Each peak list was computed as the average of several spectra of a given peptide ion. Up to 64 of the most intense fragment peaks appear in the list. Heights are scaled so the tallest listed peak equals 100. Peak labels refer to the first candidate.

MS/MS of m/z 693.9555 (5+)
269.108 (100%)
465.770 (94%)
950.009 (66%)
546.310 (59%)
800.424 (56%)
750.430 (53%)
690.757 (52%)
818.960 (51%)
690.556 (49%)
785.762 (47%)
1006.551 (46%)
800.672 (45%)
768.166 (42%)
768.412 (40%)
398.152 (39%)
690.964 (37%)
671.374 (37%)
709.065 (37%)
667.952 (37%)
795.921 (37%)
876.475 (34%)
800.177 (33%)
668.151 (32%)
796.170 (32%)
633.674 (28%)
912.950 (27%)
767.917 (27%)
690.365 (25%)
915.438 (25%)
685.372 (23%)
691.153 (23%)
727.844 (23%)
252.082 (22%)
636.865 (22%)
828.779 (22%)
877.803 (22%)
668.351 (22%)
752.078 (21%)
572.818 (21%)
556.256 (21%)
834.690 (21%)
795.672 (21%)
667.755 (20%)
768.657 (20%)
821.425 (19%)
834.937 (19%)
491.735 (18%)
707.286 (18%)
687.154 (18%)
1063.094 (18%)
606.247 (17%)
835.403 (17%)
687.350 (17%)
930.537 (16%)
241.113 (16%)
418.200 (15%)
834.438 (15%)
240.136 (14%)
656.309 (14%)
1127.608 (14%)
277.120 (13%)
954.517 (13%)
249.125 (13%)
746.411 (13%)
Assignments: 930.537 y7+ | 465.770 y7++ | 572.818 y9++ +VD | 636.865 y10++ +K | 750.430 y12++ +IN | 818.960 y13++ +H | 546.310 y13+++ | 876.475 y14++ +D | 950.009 y15++ +F | 633.674 y15+++ | 1006.551 y16++ +I | 671.374 y16+++ | 1063.094 y17++ +I | 709.065 y17+++ | 1127.608 y18++ +E | 752.078 y18+++ | 785.762 y19+++ +T | 828.779 y20+++ +E | 877.803 y21+++ +F | 667.755 y27^5 | 269.108 b2+ +MH | 398.152 b3+ +E | 606.247 b5+ +HA | 418.200 b7++ +TK | 491.735 b8++ +F | 556.256 b9++ +E | 727.844 b12++ +TEI | 915.438 b15++ +IFD | 656.309 b16+++ +H | 800.424 y6-NH3+ | 685.372 y11-NH3++ | 241.113 a2+ | 690.556 prec-NH3^5 | 249.125 internal FE-CO | 277.120 internal FE | 667.952 y27^5 isotope | 668.151 y27^5 2nd isotope | 668.351 y27^5 3rd isotope | 690.757 prec-NH3^5 isotope | 690.964 prec-NH3^5 2nd isotope | 691.153 prec-NH3^5 3rd isotope
Likeliest peptide: MHEHATKFETEIIFDHINKVDLQNRPFR 99%
Calculated monoisotopic mass: 3464.7412 Da
Share of listed intensity explained: 71%
Cleavages seen: 17 of 27
Source protein: Thioredoxin reductase (trxB, P0A9P4)
Species: Escherichia coli
Order taken from the database: H4-A5, T6-K7, I17-N18, V20-D21, L22-R28

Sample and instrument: The sample under study is from Escherichia coli. Ion dissociation was performed by HCD.